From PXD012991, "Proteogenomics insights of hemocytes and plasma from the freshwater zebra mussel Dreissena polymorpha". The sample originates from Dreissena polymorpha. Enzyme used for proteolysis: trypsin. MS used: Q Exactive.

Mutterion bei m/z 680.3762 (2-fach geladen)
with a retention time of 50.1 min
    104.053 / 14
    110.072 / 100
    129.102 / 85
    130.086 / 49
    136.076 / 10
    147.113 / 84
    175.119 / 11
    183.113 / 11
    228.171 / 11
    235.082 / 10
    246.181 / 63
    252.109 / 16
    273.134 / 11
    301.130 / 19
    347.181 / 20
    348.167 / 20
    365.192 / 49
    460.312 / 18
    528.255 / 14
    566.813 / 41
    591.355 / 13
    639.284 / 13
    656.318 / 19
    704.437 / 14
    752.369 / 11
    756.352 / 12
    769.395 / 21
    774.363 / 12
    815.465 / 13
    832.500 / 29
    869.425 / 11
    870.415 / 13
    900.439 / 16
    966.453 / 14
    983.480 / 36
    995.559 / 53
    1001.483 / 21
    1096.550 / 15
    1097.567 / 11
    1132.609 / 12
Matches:
- LNHYQVMTILK (confident)
Chemical formula: C62H102N16O16S
Theoretical neutral mass: 1358.7380 Da
Mass error: -0.1 ppm
Backbone bonds with an ion: 5 of 10
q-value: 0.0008
Precursor neutral mass: 1358.738 Da
Identified fragments: y(1) 147.113, y(6) 704.437, y(7) 832.500, y(8) 995.559, y(9) 1132.609, y(9)²⁺ 566.813, b(3) 365.192, b(4) 528.255, b(5) 656.318, y(1)-H2O 129.102, y(1)-NH3 130.086, y(7)-NH3 815.465, b(3)-H2O 347.181, b(3)-NH3 348.167, b(5)-NH3 639.284, int(NH) 252.109, int(HY-CO) 273.134, int(HY) 301.130, imm(M) 104.053, imm(H) 110.072, imm(Y) 136.076